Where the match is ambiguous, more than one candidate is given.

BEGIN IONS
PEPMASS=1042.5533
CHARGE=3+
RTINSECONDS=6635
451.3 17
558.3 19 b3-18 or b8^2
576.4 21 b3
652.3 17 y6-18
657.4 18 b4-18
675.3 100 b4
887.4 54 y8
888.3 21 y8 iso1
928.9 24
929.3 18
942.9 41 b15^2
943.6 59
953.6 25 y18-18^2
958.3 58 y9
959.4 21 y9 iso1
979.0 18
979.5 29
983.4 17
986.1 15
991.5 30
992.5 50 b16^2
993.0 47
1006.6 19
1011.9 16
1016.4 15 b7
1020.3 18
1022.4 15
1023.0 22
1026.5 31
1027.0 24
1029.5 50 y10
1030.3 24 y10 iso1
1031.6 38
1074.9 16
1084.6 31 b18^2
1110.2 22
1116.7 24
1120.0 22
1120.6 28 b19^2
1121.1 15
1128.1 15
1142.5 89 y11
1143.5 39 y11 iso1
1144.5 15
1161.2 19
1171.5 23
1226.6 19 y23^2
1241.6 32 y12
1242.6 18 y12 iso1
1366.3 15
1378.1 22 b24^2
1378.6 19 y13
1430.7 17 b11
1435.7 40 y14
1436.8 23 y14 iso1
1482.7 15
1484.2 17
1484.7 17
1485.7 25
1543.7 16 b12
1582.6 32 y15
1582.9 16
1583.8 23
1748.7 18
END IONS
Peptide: [TMTpro]-ATVVPEDVSEVIFGHVLAAGC[Carbamidomethyl]GQNPVR
Est. probability: 0.99
PTMs: a TMTpro tag on the N-terminus and carbamidomethylation on C21 | Elemental formula: C131[13C]7H222N36[15N]2O42S | Calculated monoisotopic mass: 3124.6300 Da | Mass error: +2.6 ppm | Matched intensity: 55% | Backbone bonds with an ion: 13 of 26 | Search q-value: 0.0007 | Neutral mass: 3124.638 Da

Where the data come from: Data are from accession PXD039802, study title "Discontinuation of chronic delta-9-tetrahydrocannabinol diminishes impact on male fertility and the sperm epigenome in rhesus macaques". The sample was sourced from Macaca mulatta. Experimental condition: run type: fraction series; material: seminal fluid; mixed conditions: pre-THC, moderate THC, heavy THC and post-discontinuation samples plus pooled reference. Proteolytic enzyme: trypsin. The peptides were measured on Orbitrap Fusion. MS2 resolution: low (0.5 m/z tolerance).